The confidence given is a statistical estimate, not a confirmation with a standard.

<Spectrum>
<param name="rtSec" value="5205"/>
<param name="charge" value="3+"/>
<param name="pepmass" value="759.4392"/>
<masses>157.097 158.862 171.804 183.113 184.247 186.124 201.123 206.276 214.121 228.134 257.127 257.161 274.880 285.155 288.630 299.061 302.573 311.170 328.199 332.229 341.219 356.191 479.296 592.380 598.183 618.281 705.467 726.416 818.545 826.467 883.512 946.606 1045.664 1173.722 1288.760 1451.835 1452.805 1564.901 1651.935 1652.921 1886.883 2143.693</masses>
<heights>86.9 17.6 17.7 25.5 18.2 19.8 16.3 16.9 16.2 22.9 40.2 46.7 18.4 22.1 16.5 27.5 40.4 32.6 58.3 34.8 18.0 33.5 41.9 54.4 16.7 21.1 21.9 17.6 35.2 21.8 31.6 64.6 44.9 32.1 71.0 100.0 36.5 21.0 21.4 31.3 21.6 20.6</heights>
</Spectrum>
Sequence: GVAGAGVLSIYDQVQLILFGKK
Estimated confidence: 99%
Mods: none; Chemical formula: C106H174N26O29; Calculated mass: 2275.2940 Da; Share of listed intensity explained: 68%
Fragment annotation: 157.097 [b2], 183.113 [int. LS-H2O], 186.124 [int. GK], 201.123 [int. LS], 228.134 [b3], 257.161 [a4], 285.155 [b4], 328.199 [a5], 332.229 [y3], 341.219 [int. VQL], 356.191 [b5], 479.296 [y4], 592.380 [y5], 705.467 [y6], 726.416 [y12 2+], 818.545 [y7], 826.467 [y14 2+], 946.606 [y8], 1045.664 [y9], 1173.722 [y10], 1288.760 [y11], 1451.835 [y12], 1564.901 [y13], 1651.935 [y14]

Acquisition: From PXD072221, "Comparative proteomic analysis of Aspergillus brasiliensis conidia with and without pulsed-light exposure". Taxon: Aspergillus brasiliensis CBS 101740. Peptides were generated by digestion with trypsin. Measurements were performed with Q Exactive HF as the instrument.